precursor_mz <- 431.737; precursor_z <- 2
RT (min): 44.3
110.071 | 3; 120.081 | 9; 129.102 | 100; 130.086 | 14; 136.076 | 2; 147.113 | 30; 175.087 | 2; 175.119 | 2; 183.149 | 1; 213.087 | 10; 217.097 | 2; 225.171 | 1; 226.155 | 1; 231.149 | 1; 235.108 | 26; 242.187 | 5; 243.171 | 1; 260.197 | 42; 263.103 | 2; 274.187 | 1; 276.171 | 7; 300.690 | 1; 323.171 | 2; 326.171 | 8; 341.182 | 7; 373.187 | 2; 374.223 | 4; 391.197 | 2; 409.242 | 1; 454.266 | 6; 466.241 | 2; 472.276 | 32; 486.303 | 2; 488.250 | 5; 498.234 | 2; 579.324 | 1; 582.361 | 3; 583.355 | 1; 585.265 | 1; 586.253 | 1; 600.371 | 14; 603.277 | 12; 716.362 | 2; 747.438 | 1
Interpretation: DFKPDLK
Reliability: 0.99
Formula: C40H63N9O12
Theoretical neutral mass: 861.4596 Da
Bonds covered: 6 of 6
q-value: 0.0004
Measured neutral mass: 861.459 Da
Explained peaks: 120.081: immonium F, 129.102: y1-H2O, 130.086: y1-NH3, 147.113: y1, 213.087: internal PD, 226.155: internal KP, 235.108: a2, 242.187: y2-H2O, 243.171: y2-NH3, 260.197: y2, 263.103: b2, 276.171: internal FK, 300.690: y5²⁺, 326.171: internal PDL, 341.182: internal KPD, 373.187: b3-H2O, 374.223: y6²⁺, 391.197: b3, 454.266: y4-H2O, 472.276: y4, 488.250: b4, 582.361: y5-H2O, 585.265: b5-H2O, 586.253: b5-NH3, 600.371: y5, 603.277: b5, 716.362: b6, 747.438: y6

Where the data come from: enzyme=trypsin. Spectra from Orbitrap Exploris 480, fragmentation method HCD.